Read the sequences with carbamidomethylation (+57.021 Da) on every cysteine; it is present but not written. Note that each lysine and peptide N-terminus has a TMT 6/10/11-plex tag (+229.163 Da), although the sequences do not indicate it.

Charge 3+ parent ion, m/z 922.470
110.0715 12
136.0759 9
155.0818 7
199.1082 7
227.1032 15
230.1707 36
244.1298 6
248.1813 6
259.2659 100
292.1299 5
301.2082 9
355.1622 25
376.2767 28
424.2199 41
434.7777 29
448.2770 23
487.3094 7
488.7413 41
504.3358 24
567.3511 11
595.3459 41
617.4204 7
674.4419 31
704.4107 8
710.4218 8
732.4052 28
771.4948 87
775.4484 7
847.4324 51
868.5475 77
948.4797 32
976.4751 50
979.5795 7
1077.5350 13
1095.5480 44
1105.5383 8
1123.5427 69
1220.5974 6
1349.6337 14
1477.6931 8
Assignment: AFFHDEFPEQYQEPPGLQK
Confidence in the match: 99%
Modified residues: only the fixed ones; Theoretical neutral mass: 2764.3903 Da; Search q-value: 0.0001; Observed mass: 2764.388 Da
Fragment annotation: 110.0715 is imm. H | 136.0759 is imm. Y | 155.0818 is internal PG | 199.1082 is internal PE-CO | 227.1032 is internal PE | 230.1707 is tag ion | 292.1299 is internal QY | 301.2082 is b(1) | 355.1622 is internal PEQ | 376.2767 is y(1) | 424.2199 is b(5)++ | 434.7777 is y(6)++ | 448.2770 is b(2) | 487.3094 is y(2)-NH3 | 488.7413 is b(6)++ | 504.3358 is y(2) | 567.3511 is a(3) | 595.3459 is b(3) | 617.4204 is y(3) | 674.4419 is y(4) | 704.4107 is a(4) | 732.4052 is b(4) | 771.4948 is y(5) | 847.4324 is b(5) | 868.5475 is y(6) | 948.4797 is a(6) | 976.4751 is b(6) | 979.5795 is y(7)-H2O | 1095.5480 is a(7) | 1105.5383 is b(7)-H2O | 1123.5427 is b(7) | 1220.5974 is b(8) | 1349.6337 is b(9) | 1477.6931 is b(10)

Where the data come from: Species sampled: Bacillus subtilis PY79. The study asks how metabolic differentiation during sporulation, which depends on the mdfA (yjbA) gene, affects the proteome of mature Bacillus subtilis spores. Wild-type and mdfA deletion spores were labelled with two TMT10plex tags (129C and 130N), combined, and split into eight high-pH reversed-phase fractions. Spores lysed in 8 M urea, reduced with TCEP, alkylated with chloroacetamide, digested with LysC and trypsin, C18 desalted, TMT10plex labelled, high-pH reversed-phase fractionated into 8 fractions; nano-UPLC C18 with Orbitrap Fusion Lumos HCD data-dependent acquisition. Digestion of the proteins employed trypsin.